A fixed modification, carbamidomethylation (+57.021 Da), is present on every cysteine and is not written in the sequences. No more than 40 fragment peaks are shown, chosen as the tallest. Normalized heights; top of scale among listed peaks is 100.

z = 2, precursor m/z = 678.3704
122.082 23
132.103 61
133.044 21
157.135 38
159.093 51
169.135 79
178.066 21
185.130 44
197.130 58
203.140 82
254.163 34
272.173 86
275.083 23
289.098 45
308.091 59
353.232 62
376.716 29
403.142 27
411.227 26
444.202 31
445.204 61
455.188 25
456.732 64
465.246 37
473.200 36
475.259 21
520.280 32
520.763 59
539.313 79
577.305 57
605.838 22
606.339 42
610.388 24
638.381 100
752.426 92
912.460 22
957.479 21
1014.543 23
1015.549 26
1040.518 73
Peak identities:
y1	132.103
immonium C(cam)	133.044
immonium W	159.093
int. PV-CO	169.135
y2-H2O	185.130
int. PV	197.130
y2	203.140
b2	254.163
int. NC	275.083
int. CQ	289.098
b3	353.232
b6 2+	376.716
int. NCQ	403.142
b7 2+	456.732
b8 2+	520.763
b4	539.313
b9 2+	577.305
a5	610.388
b5	638.381
b6	752.426
b7	912.460
b8	1040.518
Best hit: RPVWVNCQLAL
Assignment confidence: 99%
Modifications: only the fixed ones; Molecular formula: C61H98N18O15S; Mass error: +6.1 ppm; Cleavages seen: 9 of 10; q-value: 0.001; Precursor neutral mass: 1354.726 Da; Order not fixed by the main ion series: R1-P2

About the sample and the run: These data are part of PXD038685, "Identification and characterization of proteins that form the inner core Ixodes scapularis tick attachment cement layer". The study's record names Ixodes scapularis and Oryctolagus cuniculus. Laser-captured cement from skin cryosections extracted in urea buffer, reduced (TCEP), alkylated (iodoacetamide), trypsin-digested in solution; nanoflow reversed-phase C18 LC-MS/MS on Easy NanoLC II with Q Exactive, searched against tick and rabbit proteins. The sample: extract: urea protein extract, trypsin digest. Proteins were proteolysed with trypsin. Acquisition instrument: Q Exactive HF.